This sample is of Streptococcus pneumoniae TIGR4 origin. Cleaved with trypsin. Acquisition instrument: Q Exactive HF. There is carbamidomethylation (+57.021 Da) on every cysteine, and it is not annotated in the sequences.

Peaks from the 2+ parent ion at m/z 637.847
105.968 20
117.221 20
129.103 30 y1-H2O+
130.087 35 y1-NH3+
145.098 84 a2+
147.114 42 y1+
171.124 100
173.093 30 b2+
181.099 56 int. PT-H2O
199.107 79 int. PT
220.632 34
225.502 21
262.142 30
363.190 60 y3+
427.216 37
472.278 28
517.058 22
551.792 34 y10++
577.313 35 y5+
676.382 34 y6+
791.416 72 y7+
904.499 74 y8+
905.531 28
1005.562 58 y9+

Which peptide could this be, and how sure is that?
TAPTLDVTISEK (prob. 0.99)

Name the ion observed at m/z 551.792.
m/z 551.792 is labelled y10++, which refers to the last 10 residues (PTLDVTISEK), charge 2+.